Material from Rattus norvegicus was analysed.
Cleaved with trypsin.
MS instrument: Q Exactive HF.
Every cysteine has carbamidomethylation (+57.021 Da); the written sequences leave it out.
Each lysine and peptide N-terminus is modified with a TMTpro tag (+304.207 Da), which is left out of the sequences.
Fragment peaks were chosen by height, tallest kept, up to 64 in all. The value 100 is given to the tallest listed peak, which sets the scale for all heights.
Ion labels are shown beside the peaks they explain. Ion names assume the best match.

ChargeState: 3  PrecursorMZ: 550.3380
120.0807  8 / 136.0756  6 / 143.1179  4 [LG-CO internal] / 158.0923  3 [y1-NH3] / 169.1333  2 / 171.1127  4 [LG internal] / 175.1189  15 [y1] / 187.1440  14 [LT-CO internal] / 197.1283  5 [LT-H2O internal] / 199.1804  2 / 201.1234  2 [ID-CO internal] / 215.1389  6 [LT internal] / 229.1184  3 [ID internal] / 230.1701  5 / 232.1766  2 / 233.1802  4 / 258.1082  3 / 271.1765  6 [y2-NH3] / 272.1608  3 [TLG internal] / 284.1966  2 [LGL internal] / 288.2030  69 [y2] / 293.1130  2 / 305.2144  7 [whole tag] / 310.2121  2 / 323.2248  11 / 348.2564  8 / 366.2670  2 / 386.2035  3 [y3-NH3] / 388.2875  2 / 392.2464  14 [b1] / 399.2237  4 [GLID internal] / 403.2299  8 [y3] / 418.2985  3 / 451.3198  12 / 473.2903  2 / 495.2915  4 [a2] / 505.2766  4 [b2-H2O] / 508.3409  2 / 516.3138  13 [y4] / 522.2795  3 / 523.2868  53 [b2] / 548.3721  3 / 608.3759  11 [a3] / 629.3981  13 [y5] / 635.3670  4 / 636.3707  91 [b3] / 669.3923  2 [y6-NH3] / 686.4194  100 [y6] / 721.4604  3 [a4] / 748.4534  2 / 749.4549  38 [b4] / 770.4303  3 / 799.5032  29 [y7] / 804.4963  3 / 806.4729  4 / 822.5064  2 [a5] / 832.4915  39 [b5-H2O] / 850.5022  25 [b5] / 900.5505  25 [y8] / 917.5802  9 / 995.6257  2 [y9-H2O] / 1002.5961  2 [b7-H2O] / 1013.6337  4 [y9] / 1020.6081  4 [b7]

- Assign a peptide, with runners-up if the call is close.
  1. SMLLTLGLIDLR	0.99

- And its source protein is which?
  ATP synthase mitochondrial F1 complex assembly factor 2 (Atpaf2, A0ABK0LH14), residues 352 to 363.

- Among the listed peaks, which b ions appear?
  b1, b2, b3, b4, b5 and b7.

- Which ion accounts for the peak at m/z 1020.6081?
  m/z: 1020.6081 | Ion: b7 | Description: the first 7 residues (SMLLTLG), charge 1+